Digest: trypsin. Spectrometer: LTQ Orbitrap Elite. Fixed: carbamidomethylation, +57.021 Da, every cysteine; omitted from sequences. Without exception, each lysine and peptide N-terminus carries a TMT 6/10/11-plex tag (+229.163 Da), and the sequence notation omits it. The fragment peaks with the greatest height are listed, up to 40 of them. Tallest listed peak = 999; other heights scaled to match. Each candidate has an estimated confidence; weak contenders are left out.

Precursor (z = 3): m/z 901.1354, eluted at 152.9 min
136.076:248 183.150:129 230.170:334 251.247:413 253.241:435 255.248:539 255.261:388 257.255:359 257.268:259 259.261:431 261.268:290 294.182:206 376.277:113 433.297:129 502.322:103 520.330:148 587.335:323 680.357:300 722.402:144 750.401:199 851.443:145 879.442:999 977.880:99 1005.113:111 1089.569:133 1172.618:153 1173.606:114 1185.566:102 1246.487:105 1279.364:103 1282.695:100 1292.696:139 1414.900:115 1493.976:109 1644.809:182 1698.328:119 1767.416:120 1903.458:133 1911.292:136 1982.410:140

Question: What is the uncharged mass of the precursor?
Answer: Computed: 2700.384 Da. Method: (m/z − 1.00728) × 3.

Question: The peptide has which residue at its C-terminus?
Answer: Lysine, written K.

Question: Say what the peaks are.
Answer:
376.277 y1 +K
433.297 y2 +G
520.330 y3 +S
680.357 y4 +C
1185.566 y8
587.335 b3 +TQQ
750.401 b4 +Y
879.442 b5 +E
1089.569 b7 +PL
502.322 y3-H2O
1172.618 b8-H2O
1173.606 b8-NH3
722.402 a4
851.443 a5
136.076 immonium Y
230.170 whole tag

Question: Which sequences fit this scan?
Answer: TQQYEPLTVQVYNDICSGK
Certainty: confident

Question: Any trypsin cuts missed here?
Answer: Count: 0.